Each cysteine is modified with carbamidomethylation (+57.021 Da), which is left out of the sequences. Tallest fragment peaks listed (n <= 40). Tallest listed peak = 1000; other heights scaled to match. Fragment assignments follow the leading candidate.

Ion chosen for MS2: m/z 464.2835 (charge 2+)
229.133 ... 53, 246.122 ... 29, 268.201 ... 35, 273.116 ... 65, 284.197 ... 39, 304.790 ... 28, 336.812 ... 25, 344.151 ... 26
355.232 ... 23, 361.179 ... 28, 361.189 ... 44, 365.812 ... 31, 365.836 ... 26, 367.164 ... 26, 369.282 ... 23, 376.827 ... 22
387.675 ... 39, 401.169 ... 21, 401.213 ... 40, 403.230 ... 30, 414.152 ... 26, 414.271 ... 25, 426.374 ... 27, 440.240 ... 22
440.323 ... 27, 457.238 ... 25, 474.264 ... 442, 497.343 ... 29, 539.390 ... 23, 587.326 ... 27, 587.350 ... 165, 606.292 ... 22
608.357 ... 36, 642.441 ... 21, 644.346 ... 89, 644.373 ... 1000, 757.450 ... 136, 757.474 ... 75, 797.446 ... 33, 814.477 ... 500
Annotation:
361.179: y3 +ADR
474.264: y4 +L
587.350: y5 +L
644.373: y6 +G
757.450: y7 +I
814.477: y8 +G
284.197: b3 +LGI
273.116: y2-NH3
344.151: y3-NH3
457.238: y4-NH3
797.446: y8-NH3
355.232: int(GLLA)
Possible peptides:
1. LGIGLLADR (confidence 99%)
Modified residues: none
Molecular formula: C41H74N12O12
Theoretical neutral mass: 926.5549 Da
Mass error: -2.7 ppm
Bonds covered: 6 of 8
Taxon: Caulobacter vibrioides

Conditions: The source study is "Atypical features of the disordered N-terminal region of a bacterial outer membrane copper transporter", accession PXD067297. Sampled organism(s): Caulobacter vibrioides NA1000. Cleaved with trypsin. Data acquired on timsTOF Pro.